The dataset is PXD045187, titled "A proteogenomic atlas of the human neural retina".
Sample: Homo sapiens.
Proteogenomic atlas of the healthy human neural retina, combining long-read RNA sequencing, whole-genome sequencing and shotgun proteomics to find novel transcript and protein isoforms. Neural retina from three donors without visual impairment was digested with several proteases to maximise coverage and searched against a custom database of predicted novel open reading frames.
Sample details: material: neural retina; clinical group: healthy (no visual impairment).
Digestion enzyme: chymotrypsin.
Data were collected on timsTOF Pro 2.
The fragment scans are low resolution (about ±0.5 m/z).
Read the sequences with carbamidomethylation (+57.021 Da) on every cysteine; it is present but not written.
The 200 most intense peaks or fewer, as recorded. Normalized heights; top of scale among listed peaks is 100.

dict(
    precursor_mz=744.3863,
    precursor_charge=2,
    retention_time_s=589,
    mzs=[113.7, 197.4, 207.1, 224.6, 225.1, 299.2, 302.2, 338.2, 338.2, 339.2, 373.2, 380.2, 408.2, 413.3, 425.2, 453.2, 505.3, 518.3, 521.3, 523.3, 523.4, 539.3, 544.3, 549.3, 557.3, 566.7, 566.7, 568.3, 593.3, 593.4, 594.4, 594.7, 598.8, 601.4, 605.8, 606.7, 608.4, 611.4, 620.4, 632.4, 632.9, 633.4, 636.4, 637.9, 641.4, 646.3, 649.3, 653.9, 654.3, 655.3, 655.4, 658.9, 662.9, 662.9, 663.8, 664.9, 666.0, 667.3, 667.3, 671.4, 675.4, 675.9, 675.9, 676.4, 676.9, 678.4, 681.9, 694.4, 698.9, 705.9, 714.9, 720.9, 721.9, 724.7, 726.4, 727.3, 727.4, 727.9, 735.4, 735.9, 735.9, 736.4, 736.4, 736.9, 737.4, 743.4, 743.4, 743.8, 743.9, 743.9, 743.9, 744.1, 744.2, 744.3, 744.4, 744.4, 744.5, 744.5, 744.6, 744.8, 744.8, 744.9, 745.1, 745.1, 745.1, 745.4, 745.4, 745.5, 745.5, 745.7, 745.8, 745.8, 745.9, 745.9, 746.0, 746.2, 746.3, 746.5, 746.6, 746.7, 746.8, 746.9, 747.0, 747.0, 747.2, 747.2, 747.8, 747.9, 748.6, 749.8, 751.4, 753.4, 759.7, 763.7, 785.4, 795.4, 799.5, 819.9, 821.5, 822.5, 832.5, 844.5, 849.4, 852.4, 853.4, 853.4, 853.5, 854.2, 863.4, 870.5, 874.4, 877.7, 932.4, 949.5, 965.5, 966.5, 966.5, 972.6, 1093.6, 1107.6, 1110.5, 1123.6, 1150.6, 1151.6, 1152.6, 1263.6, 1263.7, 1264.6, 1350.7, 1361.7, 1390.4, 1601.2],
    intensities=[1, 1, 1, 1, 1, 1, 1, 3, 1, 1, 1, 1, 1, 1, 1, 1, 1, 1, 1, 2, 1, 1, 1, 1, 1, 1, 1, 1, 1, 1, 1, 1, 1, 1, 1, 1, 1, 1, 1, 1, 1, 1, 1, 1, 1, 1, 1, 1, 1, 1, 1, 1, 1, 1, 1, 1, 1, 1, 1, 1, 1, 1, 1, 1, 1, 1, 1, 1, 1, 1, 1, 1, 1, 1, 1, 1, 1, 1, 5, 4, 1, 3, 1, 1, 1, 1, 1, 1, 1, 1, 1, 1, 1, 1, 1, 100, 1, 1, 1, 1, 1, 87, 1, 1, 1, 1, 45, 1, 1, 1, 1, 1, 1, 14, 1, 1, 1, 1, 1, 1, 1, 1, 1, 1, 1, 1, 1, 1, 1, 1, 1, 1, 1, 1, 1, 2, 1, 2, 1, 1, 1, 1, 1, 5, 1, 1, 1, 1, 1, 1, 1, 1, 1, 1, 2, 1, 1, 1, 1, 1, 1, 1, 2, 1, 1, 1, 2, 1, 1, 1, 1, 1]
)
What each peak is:
425.2	y3 +RSY
539.3	y4 +N
667.3	y5 +Q
795.4	y7 +GA
852.4	y8 +G
965.5	y9 +I
1093.6	y10 +K
1150.6	y11 +G
1263.7	y12 +I
632.4	y12++
1350.7	y13 +S
675.9	y13++
225.1	b2 +HS
338.2	b3 +I
523.3	b5 +GK
636.4	b6 +I
821.5	b9 +GGA
949.5	b10 +Q
408.2	y3-NH3
521.3	y4-H2O
649.3	y5-H2O
207.1	b2-H2O
505.3	b5-H2O
675.4	b7-H2O
676.4	b7-NH3
932.4	b10-NH3
608.4	a6
735.4	p-H2O++
853.4	y8 isotope
966.5	y9 isotope
1151.6	y11 isotope
1264.6	y12 isotope
Call: HSIGKIGGAQNRSY
Match probability: 99%
Modifications: none; Chemical formula: C63H102N22O20; Precursor mass error: -4.0 ppm; Intensity explained: 10%; Bonds covered: 10 of 13; Organism: Homo sapiens; Observed mass: 1486.758 Da; Order not shown by the fragments: G8-A9, R12-Y14